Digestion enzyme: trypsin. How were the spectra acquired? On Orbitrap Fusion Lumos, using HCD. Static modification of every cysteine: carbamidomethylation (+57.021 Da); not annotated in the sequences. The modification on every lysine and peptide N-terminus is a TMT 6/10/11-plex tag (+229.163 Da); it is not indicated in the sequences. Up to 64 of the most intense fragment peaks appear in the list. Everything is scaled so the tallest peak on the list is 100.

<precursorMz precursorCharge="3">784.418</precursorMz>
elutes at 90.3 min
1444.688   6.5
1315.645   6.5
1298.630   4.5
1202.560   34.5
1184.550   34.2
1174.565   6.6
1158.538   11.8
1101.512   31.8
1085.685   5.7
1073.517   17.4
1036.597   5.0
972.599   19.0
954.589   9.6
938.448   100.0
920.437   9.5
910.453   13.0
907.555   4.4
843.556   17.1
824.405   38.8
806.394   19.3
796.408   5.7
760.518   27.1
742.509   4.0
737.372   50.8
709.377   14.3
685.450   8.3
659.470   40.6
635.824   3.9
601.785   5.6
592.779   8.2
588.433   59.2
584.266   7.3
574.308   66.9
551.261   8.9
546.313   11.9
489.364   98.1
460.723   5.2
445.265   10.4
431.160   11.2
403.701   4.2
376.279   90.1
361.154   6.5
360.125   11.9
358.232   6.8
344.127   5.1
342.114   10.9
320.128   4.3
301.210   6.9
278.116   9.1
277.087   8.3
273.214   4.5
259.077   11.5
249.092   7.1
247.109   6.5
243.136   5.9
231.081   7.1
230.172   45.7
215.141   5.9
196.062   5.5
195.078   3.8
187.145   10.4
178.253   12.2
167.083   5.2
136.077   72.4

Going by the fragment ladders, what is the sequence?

The precursor sits at m/z 784.418 with charge 3+, so the neutral mass is 2350.232 Da.

y ladder as read from the C-terminus, with water plus a proton (19.018) as the base:
y1 376.279: +357.261 = K(+229.16)
y2 489.364: +113.085 = L/I
y3 588.433: +99.069 = V
y4 659.470: +71.037 = A
y5 760.518: +101.048 = T
y6 907.555: +147.037 = M(+15.99)
y7 1036.597: +129.042 = E
Beyond the last y ion, up to the whole peptide (MH+): 1314.64 = an unassigned stretch

The b-ion series, read from the N-terminus, with a start of 1.007 (one proton):
b1 301.210: +300.203 = A with the terminal +229.16
b2 358.232: +57.022 = G
b3 445.265: +87.033 = S
b4 574.308: +129.043 = E
b5 737.372: +163.064 = Y
b6 824.405: +87.033 = S
b7 938.448: +114.043 = N
b8 1101.512: +163.064 = Y
b9 1202.560: +101.048 = T
b10 1315.645: +113.085 = L/I
b11 1444.688: +129.043 = E

The peptide matched here is AGSEYSNYTIEM[+15.9949]TAVLK; its mass is calculated as 2350.213 Da. The mass differences alone cannot distinguish L from I.

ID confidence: 99%
Peak identities: imm(Y) = 136.077; int TI-CO = 187.145; int TI = 215.141; tag ion = 230.172; int M[+15.9949]T-H2O = 231.081; int IE = 243.136; int M[+15.9949]T = 249.092; int EM[+15.9949]-H2O = 259.077; a_1 = 273.214; int EM[+15.9949] = 277.087; int NY = 278.116; b_1 = 301.210; int M[+15.9949]TA = 320.128; b_2 = 358.232; y_1 = 376.279; b_3 = 445.265; y_2 = 489.364; a_4 = 546.313; b_4 = 574.308; y_3 = 588.433; y_4 = 659.470; a_5 = 709.377; b_5 = 737.372; y_5-H2O = 742.509; y_5 = 760.518; a_6 = 796.408; b_6-H2O = 806.394; b_6 = 824.405; y_6-CH4SO = 843.556; y_6 = 907.555; a_7 = 910.453; b_7-H2O = 920.437; b_7 = 938.448; y_7-CH4SO = 972.599; y_7 = 1036.597; a_8 = 1073.517; y_8-CH4SO = 1085.685; b_8 = 1101.512; a_9 = 1174.565; b_9-H2O = 1184.550; b_9 = 1202.560; b_10-NH3 = 1298.630; b_10 = 1315.645; b_11 = 1444.688